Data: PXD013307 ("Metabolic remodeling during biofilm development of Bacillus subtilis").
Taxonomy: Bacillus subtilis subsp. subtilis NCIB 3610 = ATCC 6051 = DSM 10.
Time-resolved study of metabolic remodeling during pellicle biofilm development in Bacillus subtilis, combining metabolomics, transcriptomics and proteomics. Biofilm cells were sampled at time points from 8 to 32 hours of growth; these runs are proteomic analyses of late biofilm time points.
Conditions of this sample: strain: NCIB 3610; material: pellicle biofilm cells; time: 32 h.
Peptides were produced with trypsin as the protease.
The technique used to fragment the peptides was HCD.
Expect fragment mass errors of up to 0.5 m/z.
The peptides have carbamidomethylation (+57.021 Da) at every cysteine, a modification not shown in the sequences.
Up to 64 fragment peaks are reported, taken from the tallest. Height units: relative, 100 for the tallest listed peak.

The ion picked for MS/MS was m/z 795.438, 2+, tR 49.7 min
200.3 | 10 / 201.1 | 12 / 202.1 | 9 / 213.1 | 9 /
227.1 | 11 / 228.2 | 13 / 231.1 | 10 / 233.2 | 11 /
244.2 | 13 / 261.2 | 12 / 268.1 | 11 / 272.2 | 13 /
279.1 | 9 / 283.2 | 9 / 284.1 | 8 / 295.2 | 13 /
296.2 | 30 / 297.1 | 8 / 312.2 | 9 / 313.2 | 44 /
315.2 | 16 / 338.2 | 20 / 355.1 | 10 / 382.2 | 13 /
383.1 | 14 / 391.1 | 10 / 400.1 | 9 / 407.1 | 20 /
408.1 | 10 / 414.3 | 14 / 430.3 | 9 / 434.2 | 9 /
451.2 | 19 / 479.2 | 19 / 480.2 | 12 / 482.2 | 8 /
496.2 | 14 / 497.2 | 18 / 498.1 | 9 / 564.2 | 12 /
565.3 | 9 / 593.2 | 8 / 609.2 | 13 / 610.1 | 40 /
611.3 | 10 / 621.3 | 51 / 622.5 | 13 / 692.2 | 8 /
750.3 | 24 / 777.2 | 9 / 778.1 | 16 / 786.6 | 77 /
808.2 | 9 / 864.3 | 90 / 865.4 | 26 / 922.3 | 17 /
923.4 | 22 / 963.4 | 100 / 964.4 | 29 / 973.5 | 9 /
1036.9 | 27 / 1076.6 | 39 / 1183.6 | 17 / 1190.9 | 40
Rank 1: QALSNLVNEGLLYR
Probability correct: 99%
Modified residues: none; Monoisotopic mass: 1588.8573 Da; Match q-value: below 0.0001; Protein match: HTH-type transcriptional repressor NagR (nagR, O34817); Protein positions: 53-66; Observed mass: 1588.861 Da
Peak labels: 295.2 is b3-H2O, 296.2 is b3-NH3, 313.2 is b3, 338.2 is y2, 382.2 is b4-H2O, 383.1 is b4-NH3, 400.1 is b4, 434.2 is y3-NH3, 451.2 is y3, 482.2 is y8(2+), 496.2 is b5-H2O, 497.2 is b5-NH3, 564.2 is y4, 609.2 is b6-H2O, 610.1 is b6-NH3, 611.3 is b6-NH3 M+1, 621.3 is y5, 622.5 is y5 M+1, 750.3 is y6, 786.6 is precursor-H2O(2+), 864.3 is y7, 865.4 is y7 M+1, 963.4 is y8, 964.4 is y8 M+1, 1076.6 is y9, 1190.9 is y10